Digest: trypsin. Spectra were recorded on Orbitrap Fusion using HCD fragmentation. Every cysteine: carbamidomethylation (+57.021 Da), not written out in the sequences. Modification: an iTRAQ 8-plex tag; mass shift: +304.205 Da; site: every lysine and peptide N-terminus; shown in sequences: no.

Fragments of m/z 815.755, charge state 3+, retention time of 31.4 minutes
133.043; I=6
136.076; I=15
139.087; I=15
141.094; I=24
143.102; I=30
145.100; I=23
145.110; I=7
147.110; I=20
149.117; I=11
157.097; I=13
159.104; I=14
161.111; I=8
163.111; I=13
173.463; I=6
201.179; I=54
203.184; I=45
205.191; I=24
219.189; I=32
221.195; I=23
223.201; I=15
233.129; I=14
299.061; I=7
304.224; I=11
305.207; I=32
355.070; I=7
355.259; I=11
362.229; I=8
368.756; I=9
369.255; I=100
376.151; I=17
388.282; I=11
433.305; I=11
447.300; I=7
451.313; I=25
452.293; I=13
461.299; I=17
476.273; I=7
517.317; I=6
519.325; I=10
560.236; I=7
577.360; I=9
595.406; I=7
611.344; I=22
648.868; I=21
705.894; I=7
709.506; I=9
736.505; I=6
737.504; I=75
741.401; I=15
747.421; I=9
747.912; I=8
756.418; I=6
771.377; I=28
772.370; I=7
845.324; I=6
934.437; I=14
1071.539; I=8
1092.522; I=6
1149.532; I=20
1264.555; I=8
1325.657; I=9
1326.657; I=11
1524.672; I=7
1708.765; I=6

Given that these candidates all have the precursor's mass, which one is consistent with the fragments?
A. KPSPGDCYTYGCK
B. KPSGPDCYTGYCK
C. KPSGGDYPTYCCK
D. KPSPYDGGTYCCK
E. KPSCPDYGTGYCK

Chosen: D (KPSPYDGGTYCCK). Matched fragment ions of the b and y series: 7 for A, 7 for B, 11 for C, 15 for D and 7 for E.

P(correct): 0.99
Fragment matches: b1++ 369.255, b1 737.504, y3 771.377, y1 451.313, y2 611.344, b6++ 648.868, y7 1149.532, b3++ 461.299, internal-PYD 376.151, Y immonium 136.076, y4 934.437, b3-H2O++ 452.293, y1-H2O 433.305, a1 709.506, b9-H2O++ 747.421, y8 1264.555, b9-NH3++ 747.912, internal-PSPYD 560.236, y10 1524.672, b8++ 705.894, y6 1092.522, C(cam) immonium 133.043, b9++ 756.418, y12 1708.765